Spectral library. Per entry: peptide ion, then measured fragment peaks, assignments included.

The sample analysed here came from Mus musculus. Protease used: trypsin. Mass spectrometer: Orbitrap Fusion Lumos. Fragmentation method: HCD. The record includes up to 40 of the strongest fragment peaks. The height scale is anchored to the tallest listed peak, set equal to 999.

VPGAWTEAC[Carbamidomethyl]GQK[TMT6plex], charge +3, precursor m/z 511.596
133.043 <360> [C(cam) immonium]
155.081 <64> [internal PG]
159.092 <80> [W immonium]
178.204 <60>
218.059 <46> [internal C[Carbamidomethyl]G]
226.119 <215> [internal PGA]
230.170 <237> [cleaved tag]
231.098 <40> [internal TE]
243.665 <52>
244.158 <101> [y2-NH3^2]
264.155 <64>
297.192 <60> [a4]
325.187 <74> [b4]
366.177 <43>
376.276 <999> [y1]
384.203 <140>
412.198 <193> [internal PGAW]
465.246 <43>
483.272 <79>
487.308 <278> [y2-NH3]
495.235 <134>
504.335 <300> [y2]
513.246 <54> [internal PGAWT]
542.788 <39>
543.039 <48>
544.330 <275> [y3-NH3]
561.356 <869> [y3]
594.303 <137> [b6-H2O]
612.313 <70> [b6]
624.278 <85>
642.288 <107> [internal PGAWTE]
704.360 <79> [y4-NH3]
713.325 <109>
713.364 <45> [a7]
721.386 <187> [y4]
723.346 <93> [b7-H2O]
741.357 <236> [b7]
784.399 <41> [a8]
792.424 <61> [y5]
812.394 <67> [b8]
Reliability: very high, 99%

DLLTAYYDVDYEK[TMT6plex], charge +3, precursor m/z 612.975
136.076 <873> [Y immonium]
173.092 <50> [internal TA]
187.108 <78> [internal DV-CO]
197.129 <81> [internal LT-H2O]
201.124 <669> [a2]
207.113 <93> [internal AY-CO]
215.103 <53> [internal DV]
215.139 <50> [internal LT]
229.118 <321> [b2]
230.170 <173> [cleaved tag]
235.108 <59> [internal AY]
251.103 <218> [internal YD-CO]
265.119 <47>
268.166 <82>
279.098 <142> [internal YD]
299.139 <129> [internal YY-CO]
327.134 <48> [internal YY]
330.130 <39> [internal DVD]
336.156 <73> [internal TAY]
342.203 <76> [b3]
376.276 <878> [y1]
383.193 <79>
425.240 <154> [b4-H2O]
442.161 <173> [internal YYD]
443.251 <58> [b4]
468.282 <38>
487.309 <148> [y2-H2O]
493.194 <55> [internal YDVD]
496.277 <165> [b5-H2O]
505.319 <999> [y2]
513.198 <46> [internal AYYD]
514.288 <48> [b5]
659.341 <53> [b6-H2O]
668.382 <718> [y3]
677.351 <38> [b6]
765.399 <70> [y4-H2O]
783.409 <601> [y4]
882.478 <126> [y5]
997.504 <170> [y6]
1160.568 <69> [y7]
Reliability: very high, 99%

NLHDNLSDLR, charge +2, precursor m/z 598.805
152.057 <55>
175.119 <185> [y1]
178.201 <64>
183.113 <67>
200.139 <219> [a2]
230.077 <52> [internal DN]
230.170 <113>
233.140 <60>
240.134 <45>
251.150 <46> [internal LH]
253.093 <181> [internal HD]
271.177 <76> [y2-NH3]
288.203 <999> [y2]
347.183 <93> [b3-H2O]
349.126 <50>
365.193 <53> [b3]
367.136 <54> [internal HDN]
376.276 <118>
480.220 <78> [b4]
485.241 <130> [y8^2]
490.262 <58> [y4]
501.265 <50>
505.318 <136>
565.786 <94>
603.346 <63> [y5]
616.309 <89>
616.350 <57>
630.307 <139>
634.361 <216>
680.830 <130>
682.279 <139>
694.828 <154>
700.362 <65> [y6-NH3]
717.389 <366> [y6]
745.352 <126>
747.444 <110>
759.349 <98>
815.388 <46> [y7-NH3]
832.415 <611> [y7]
969.474 <270> [y8]
Reliability: very high, 99%

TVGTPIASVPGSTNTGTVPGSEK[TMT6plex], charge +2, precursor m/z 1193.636
138.055 <64>
173.128 <50> [a2]
178.199 <33>
178.206 <33>
183.149 <113> [internal PI-CO]
201.123 <45> [b2]
204.086 <43>
211.144 <74> [internal PI]
230.170 <45> [cleaved tag]
258.145 <31> [b3]
282.181 <120> [internal PIA]
290.087 <33>
351.202 <113>
359.192 <26> [b4]
369.213 <61> [internal GTPI]
376.275 <85> [y1]
422.240 <34>
450.271 <34>
505.318 <30> [y2]
551.318 <32> [b6-H2O]
592.350 <32> [y3]
649.371 <25> [y4]
691.377 <36>
698.310 <64>
709.388 <27> [b8-H2O]
728.414 <32> [y5-H2O]
745.422 <33>
746.424 <999> [y5]
780.906 <25> [y14^2]
787.395 <27>
797.379 <57>
815.389 <38>
845.492 <112> [y6]
946.541 <33> [y7]
1003.562 <89> [y8]
1104.609 <56> [y9]
1218.653 <33> [y10]
1319.700 <35> [y11]
1542.795 <53> [y14-H2O]
1560.807 <378> [y14]
Reliability: very high, 99%

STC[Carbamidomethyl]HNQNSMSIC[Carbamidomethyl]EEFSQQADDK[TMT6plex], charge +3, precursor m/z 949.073
120.081 <228> [F immonium]
133.043 <208> [C(cam) immonium]
178.199 <470>
178.206 <373>
199.071 <91>
216.098 <128> [internal SQ]
230.170 <523> [cleaved tag]
240.097 <91>
262.086 <169> [internal TC[Carbamidomethyl]]
290.080 <360> [internal C[Carbamidomethyl]E]
376.276 <951> [y1]
419.123 <449> [internal C[Carbamidomethyl]EE]
486.177 <89> [b4]
491.303 <763> [y2]
600.219 <196> [b5]
606.329 <749> [y3]
617.245 <95>
677.366 <999> [y4]
728.278 <199> [b6]
788.400 <263> [y5-NH3]
805.424 <425> [y5]
825.294 <99> [b7-NH3]
842.319 <146> [b7]
843.321 <163>
911.340 <151> [b8-H2O]
916.457 <187> [y6-NH3]
929.352 <200> [b8]
933.482 <142> [y6]
1020.515 <375> [y7]
1042.384 <93> [b9-H2O]
1043.379 <105> [b9-H2O iso1]
1060.392 <107> [b9]
1112.392 <101>
1129.413 <269> [b10-H2O]
1130.414 <298> [b10-H2O iso1]
1147.425 <143> [b10]
1148.427 <170> [b10 iso1]
1167.582 <149> [y8]
1242.494 <92> [b11-H2O]
1243.496 <159>
Reliability: very high, 99%

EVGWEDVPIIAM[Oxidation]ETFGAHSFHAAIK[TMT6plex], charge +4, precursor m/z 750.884
120.081 <209> [F immonium]
132.081 <175>
159.092 <680> [W immonium]
178.201 <722>
183.113 <492>
183.149 <656> [internal PI-CO]
187.087 <217>
201.123 <886> [a2]
211.108 <274> [b2-H2O]
211.144 <594> [internal PI]
216.113 <381> [internal GW-CO]
230.170 <280> [cleaved tag]
244.108 <717> [internal GW]
245.077 <179> [internal ED]
324.228 <234> [internal PII]
376.276 <999> [y1]
426.214 <559>
454.209 <290> [b4-H2O]
489.360 <475> [y2]
560.397 <773> [y3]
570.330 <283> [y8^2]
618.377 <204>
631.434 <927> [y4]
634.359 <266> [y10^2]
707.893 <360> [y11^2]
758.417 <415> [y12^2]
768.492 <596> [y5]
822.938 <231> [y13^2]
823.440 <331> [y13^2 iso1]
864.455 <243>
896.957 <200>
899.974 <497> [y15-CH4SO^2]
915.560 <332> [y6]
931.974 <361> [y15^2]
956.516 <359>
989.018 <205>
1002.592 <619> [y7]
1062.086 <273>
1139.651 <315> [y8]
1267.708 <214> [y10]
Reliability: very high, 99%